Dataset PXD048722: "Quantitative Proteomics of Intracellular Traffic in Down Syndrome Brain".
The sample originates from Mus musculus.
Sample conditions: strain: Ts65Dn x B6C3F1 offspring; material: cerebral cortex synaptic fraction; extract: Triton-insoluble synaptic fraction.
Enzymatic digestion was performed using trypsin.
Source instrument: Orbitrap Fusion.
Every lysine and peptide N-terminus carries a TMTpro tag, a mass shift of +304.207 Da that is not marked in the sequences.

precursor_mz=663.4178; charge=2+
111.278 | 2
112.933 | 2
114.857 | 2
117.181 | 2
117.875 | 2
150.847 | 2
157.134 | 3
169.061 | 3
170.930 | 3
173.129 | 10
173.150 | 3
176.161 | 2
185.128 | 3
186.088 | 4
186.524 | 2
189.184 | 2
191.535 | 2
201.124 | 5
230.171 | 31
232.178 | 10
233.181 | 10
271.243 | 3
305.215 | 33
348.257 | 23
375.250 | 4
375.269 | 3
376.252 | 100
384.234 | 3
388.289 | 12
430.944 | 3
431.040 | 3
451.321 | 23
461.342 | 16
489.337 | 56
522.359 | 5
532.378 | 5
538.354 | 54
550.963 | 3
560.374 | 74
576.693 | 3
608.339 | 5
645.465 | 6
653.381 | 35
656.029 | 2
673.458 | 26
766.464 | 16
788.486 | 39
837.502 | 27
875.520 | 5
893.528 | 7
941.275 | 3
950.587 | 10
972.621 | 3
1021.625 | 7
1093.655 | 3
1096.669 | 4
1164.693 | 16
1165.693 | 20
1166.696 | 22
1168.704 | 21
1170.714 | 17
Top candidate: AIAIDSK (confidence 0.50) or ALALDSK (confidence 0.50)
The I/L forms fit the peaks equally well.
Observed mass: 1324.821 Da
Peak annotations (top candidate):
* 157.13 = internal IA-28
* 185.13 = internal IA
* 305.22 = intact tag
* 348.26 = a1
* 376.25 = b1
* 451.32 = y1
* 461.34 = a2
* 489.34 = b2
* 532.38 = a3
* 538.35 = y2
* 560.37 = b3
* 645.47 = a4
* 653.38 = y3
* 673.46 = b4
* 766.46 = y4
* 788.49 = b5
* 837.50 = y5
* 875.52 = b6
* 950.59 = y6